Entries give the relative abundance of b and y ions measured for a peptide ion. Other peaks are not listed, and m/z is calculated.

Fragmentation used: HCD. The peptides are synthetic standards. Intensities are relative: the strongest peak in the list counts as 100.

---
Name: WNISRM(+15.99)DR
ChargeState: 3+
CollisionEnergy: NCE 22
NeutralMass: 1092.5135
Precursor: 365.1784
x: [175.119,290.146,297.145,301.130,340.661,397.203,402.695,414.214,454.224,460.208]
int: [6.9,2.0,0.9,3.0,12.3,25.7,0.6,1.8,100.0,0.9]
label: ["y1","y2","y4^2","b2","y5^2","y6^2","b6^2","b3","y7^2","b7^2"]

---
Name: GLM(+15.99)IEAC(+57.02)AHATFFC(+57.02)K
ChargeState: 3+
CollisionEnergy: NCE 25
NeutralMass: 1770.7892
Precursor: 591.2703
x: [147.113,171.113,307.143,318.148,454.212,455.716,491.234,560.275,571.250,601.280,606.768,671.289,702.328,727.831,801.349,910.424,981.461,1212.529]
int: [5.5,14.4,3.8,19.7,1.7,1.8,1.9,1.1,6.6,1.6,26.0,67.9,3.2,100.0,79.4,6.5,1.6,1.7]
label: ["y1","b2","y2","b3","y3","y7^2","y8^2","b5","y9^2","y4","y10^2","y11^2","y5","y12^2","y13^2","y7","y8","y10"]

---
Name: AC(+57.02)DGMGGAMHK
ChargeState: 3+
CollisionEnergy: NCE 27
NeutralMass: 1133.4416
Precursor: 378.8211
x: [147.113,232.075,272.139,284.172,300.650,366.170,394.681,404.123,415.212,452.194,486.249,532.210,543.271,600.292,731.333,788.354]
int: [13.2,13.4,12.5,28.5,21.5,14.2,6.5,18.4,15.0,13.0,7.3,11.3,21.1,100.0,6.6,18.7]
label: ["y1","b2","y5^2","y2","y6^2","y7^2","y8^2","b4","y3","y9^2","y4","y10^2","y5","y6","y7","y8"]

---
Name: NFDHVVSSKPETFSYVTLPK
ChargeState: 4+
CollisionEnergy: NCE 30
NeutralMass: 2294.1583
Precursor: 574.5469
x: [147.113,244.166,357.250,458.297,514.204,557.366,613.273,641.340,671.325,678.690,712.341,720.429,727.712,788.376,792.419,807.461,841.954]
int: [18.2,100.0,9.5,57.0,12.1,44.8,15.6,11.8,10.0,7.7,19.5,22.2,10.4,8.7,13.9,28.0,10.2]
label: ["y1","y2","y3","y4","b4","y5","b5","y11^2","b12^2","y18^3","b6","y6","y19^3","b14^2","y14^2","y7","y15^2"]